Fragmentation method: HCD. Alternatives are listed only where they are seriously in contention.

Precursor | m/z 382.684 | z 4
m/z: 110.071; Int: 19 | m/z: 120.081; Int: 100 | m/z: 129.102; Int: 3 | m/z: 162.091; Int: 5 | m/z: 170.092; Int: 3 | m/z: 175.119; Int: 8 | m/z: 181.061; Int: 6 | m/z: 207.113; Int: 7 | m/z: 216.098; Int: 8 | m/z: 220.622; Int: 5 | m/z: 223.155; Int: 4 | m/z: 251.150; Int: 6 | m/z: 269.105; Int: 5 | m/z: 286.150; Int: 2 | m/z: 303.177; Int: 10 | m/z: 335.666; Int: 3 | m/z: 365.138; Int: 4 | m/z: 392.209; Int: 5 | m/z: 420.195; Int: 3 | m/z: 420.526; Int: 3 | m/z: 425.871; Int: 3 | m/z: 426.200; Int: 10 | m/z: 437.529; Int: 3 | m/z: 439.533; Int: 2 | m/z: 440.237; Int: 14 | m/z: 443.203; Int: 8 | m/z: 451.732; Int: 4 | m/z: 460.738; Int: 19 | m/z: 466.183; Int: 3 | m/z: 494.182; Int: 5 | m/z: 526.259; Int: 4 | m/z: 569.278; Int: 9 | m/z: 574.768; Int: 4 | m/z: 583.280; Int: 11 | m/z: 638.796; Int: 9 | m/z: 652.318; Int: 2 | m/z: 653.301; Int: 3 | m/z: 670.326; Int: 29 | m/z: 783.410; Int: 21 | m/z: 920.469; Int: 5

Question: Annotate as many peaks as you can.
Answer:
175.119: y1 +R
303.177: y2 +Q
440.237: y3 +H
220.622: y3++
569.278: y4 +E
670.326: y5 +T
335.666: y5++
783.410: y6 +L
392.209: y6++
920.469: y7 +H
460.738: y7++
526.259: y8++ +M
583.280: y9++ +N
286.150: y2-NH3
652.318: y5-H2O
653.301: y5-NH3
451.732: y7-H2O++
574.768: y9-NH3++
638.796: y10-NH3++
207.113: a2
216.098: internal-SQ
223.155: internal-HL-CO
251.150: internal-HL
269.105: internal-MH
110.071: immonium H
120.081: immonium F

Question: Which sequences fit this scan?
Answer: FSQNMHLTEHQR [99%]

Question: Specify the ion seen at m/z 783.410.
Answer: Peak at m/z 783.410, assigned y6: the last 6 residues (LTEHQR), charge 1+.

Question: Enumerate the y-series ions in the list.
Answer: y1, y2, y3, y4, y5, y6, y7, y8 and y9.

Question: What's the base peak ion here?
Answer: The ion immonium F accounts for m/z 120.081: the immonium ion of phenylalanine.